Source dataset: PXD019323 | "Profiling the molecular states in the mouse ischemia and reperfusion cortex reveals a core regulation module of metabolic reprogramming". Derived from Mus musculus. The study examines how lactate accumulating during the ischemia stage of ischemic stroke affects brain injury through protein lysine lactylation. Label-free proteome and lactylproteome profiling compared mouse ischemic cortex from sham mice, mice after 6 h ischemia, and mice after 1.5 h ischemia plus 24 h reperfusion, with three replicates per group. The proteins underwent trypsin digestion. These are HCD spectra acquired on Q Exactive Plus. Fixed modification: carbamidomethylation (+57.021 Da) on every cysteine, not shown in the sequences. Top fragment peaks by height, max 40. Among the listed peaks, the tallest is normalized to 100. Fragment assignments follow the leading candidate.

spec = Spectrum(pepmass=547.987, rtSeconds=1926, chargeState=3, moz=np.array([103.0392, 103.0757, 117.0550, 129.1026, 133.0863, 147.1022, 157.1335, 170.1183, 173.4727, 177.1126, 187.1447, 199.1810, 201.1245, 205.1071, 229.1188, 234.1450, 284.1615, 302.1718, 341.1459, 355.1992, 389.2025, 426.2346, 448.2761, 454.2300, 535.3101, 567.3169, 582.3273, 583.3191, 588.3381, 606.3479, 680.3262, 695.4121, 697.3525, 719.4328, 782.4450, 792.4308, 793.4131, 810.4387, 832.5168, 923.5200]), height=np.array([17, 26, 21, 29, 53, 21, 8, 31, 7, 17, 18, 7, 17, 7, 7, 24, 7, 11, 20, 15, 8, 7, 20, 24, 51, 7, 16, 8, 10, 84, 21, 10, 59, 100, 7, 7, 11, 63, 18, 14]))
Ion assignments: 234.1450 y2 +SK, 448.2761 y3 +K(+86.04), 535.3101 y4 +S, 606.3479 y5 +A, 719.4328 y6 +L, 832.5168 y7 +L, 229.1188 b2 +DL, 697.3525 b6, 810.4387 b7 +L, 923.5200 b8 +L, 129.1026 y1-H2O, 588.3381 y5-H2O, 680.3262 b6-NH3, 792.4308 b7-H2O, 793.4131 b7-NH3, 201.1245 a2, 782.4450 a7, 284.1615 internal-SK(+86.04)-H2O, 302.1718 internal-SK(+86.04), 341.1459 internal-PEN, 355.1992 internal-KPE, 389.2025 internal-SK(+86.04)S, 454.2300 internal-PENL, 567.3169 internal-PENLL
Matches:
- DLKPENLLLASK(+86.04)SK (prob. 90%)
Elemental formula: C73H128N18O24
Theoretical neutral mass: 1640.9349 Da
Bonds covered: 8 of 13
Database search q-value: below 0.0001